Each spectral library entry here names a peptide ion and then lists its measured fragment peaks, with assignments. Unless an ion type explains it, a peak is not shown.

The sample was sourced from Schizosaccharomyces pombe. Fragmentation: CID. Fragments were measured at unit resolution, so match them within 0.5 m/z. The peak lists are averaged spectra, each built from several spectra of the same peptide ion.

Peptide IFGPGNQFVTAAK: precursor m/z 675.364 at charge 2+
233.2 = 26 a2
261.2 = 21 b2
289.3 = 22 y3
390.3 = 93 y4
489.4 = 34 y5
516.9 = 322 y10++
545.4 = 1000 y11++
569.3 = 23 b6-NH3
618.9 = 181 y12++
636.4 = 78 y6
637.4 = 18 y6 isotope
666.6 = 114 precursor-H2O++
764.4 = 49 y7
765.6 = 12 y7 isotope
878.5 = 39 y8
935.5 = 42 y9
936.6 = 12 y9 isotope
943.5 = 44 b9-NH3
944.4 = 13 b9-NH3 isotope
960.4 = 28 b9
1032.5 = 101 y10
1089.5 = 221 y11
1090.5 = 60 y11 isotope
1203.6 = 21 b12
Confidence: 99%

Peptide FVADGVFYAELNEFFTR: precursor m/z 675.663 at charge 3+
219.2 = 97 a2
247.1 = 122 b2
276.2 = 138 y2
423.3 = 445 y3
463.9 = 79 y7++
485.8 = 93 b9++
563.8 = 83 y9++
570.3 = 461 y4
571.3 = 132 y4 isotope
589.3 = 405 b6
590.3 = 83 b6 isotope
606.8 = 241 b11++
636.5 = 94 y10-H2O++
645.2 = 140 y10++
655.0 = 119 b12-H2O++
663.9 = 682 b12++
699.3 = 170 y5
719.0 = 237 y11++
728.5 = 417 b13++
736.3 = 161 b7
795.3 = 75 y6-H2O
802.0 = 295 b14++
813.4 = 474 y6
814.5 = 148 y6 isotope
875.6 = 273 b15++
881.1 = 1000 y15-H2O++
890.1 = 781 y15++
899.3 = 200 b8
909.5 = 101 y7-NH3
926.3 = 261 y7 or b16++
970.4 = 119 b9
1055.5 = 77 y8
1099.4 = 376 b10
1100.4 = 148 b10 isotope
1455.6 = 104 b13
Confidence: 99%